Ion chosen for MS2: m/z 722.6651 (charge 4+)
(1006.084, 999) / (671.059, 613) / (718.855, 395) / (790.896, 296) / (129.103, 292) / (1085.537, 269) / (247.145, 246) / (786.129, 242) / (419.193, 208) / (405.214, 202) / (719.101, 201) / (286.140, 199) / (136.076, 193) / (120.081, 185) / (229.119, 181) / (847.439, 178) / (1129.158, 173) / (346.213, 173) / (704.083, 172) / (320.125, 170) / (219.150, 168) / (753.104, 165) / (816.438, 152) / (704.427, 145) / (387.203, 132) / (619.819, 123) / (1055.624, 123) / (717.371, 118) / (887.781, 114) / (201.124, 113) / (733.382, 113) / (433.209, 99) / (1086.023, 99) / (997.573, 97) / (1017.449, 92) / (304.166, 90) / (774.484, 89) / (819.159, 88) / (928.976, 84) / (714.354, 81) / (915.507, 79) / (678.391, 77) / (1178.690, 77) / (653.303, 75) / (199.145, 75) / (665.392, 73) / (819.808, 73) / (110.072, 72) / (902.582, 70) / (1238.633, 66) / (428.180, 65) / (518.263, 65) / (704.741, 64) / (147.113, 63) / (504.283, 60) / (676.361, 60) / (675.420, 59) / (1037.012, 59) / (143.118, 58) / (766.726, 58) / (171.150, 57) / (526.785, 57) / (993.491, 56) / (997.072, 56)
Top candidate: IDGFVVFVPNAEKGSVINVKVTAVKEK
Estimated confidence: fairly confident, 90%
Chemical formula: C133H219N33O38; Error: +3.3 ppm; Cleavages seen: 10 of 26; Organism: Methanococcus maripaludis; Observed mass: 2886.631 Da; Residues the ladder does not order: I1-D2, P9-V19, V21-E26
Fragment assignments: 147.11 -> y1+ | 774.48 -> y7+ | 902.58 -> y8+ | 1006.08 -> y19++ | 671.06 -> y19+++ | 1055.62 -> y20++ | 704.08 -> y20+++ | 1129.16 -> y21++ | 753.10 -> y21+++ | 1178.69 -> y22++ | 786.13 -> y22+++ | 819.16 -> y23+++ | 229.12 -> b2+ | 286.14 -> b3+ | 433.21 -> b4+ | 129.10 -> y1-H2O+ | 997.07 -> y19-H2O++ | 997.57 -> y19-NH3++ | 201.12 -> a2+ | 405.21 -> a4+ | 171.15 -> internal VV-CO | 199.15 -> internal VV | 219.15 -> internal FV-CO | 247.15 -> internal FV | 304.17 -> internal GFV | 320.13 -> internal DGF | 346.21 -> internal FVV | 419.19 -> internal DGFV | 120.08 -> immonium F
Looks chimeric with: QTTDFKPSEYLDNIGEHVVGHNYVK [z=4] - 717.37 -> y6+ | 816.44 -> y7+ | 915.51 -> y8+ | 1238.63 -> y11+

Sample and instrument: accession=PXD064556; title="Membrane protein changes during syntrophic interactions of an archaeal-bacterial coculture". Organisms in this study: Nitratidesulfovibrio vulgaris str. Hildenborough and Methanococcus maripaludis S2. Recorded for this sample: treatment: monoculture; material: whole cells; medium: CCMA medium, anaerobic, 37 °C; time: stationary phase. The digest was prepared with trypsin. How were the spectra acquired? On Orbitrap Exploris 480, using HCD.